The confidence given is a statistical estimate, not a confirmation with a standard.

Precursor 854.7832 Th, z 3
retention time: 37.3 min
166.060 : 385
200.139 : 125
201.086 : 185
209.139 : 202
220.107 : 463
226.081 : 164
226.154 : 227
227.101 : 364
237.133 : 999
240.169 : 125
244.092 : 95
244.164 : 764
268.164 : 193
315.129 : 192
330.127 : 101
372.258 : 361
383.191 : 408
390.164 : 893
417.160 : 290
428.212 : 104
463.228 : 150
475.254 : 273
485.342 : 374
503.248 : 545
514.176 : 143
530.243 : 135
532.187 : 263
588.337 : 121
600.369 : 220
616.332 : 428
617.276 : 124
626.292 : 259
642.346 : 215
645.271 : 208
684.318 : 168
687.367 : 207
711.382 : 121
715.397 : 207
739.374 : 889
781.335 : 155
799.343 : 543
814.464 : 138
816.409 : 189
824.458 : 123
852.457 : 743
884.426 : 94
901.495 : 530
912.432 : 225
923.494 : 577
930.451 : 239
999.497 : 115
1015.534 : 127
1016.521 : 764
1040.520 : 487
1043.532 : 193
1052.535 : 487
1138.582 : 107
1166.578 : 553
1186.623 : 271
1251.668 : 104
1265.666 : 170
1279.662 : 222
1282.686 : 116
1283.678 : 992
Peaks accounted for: internal AE at 201.086, a2 at 209.139, internal EN-H2O at 226.081, y2-H2O at 226.154, internal PE at 227.101, b2 at 237.133, internal EN at 244.092, y2 at 244.164, internal LPG at 268.164, internal AEN at 315.129, internal VDD at 330.127, y3 at 372.258, internal PGIN[Deamidated] at 383.191, internal PEY at 390.164, internal N[Deamidated]SVD at 417.160, internal LAEN at 428.212, b4 at 463.228, y4 at 485.342, internal PEYI at 503.248, y5 at 600.369, internal PEYIL at 616.332, b5 at 626.292, y12++ at 642.346, internal PEYILA at 687.367, a6 at 711.382, y6 at 715.397, b6 at 739.374, y7 at 814.464, a7 at 824.458, b7 at 852.457, y8 at 901.495, b8 at 923.494, y9-NH3 at 999.497, y9 at 1016.521, b9 at 1052.535, a10 at 1138.582, b10 at 1166.578, y11 at 1186.623, a11 at 1251.668, y12-H2O at 1265.666, b11 at 1279.662, y12 at 1283.678
Sequence: VHPEYILAENLPGIN[Deamidated]SVDDIKPK (secure)
Modifications: deamidation on N15
Calculated mass: 2561.3377 Da
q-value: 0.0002
Protein match: Polyphosphate kinase-2-related domain-containing protein (Fjoh_5030, A5F9T8)

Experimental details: In terms of species, the sample is from Flavobacterium johnsoniae UW101. Peptides were produced with trypsin as the protease. The mass spectrometer used for acquisition was Orbitrap Fusion Lumos.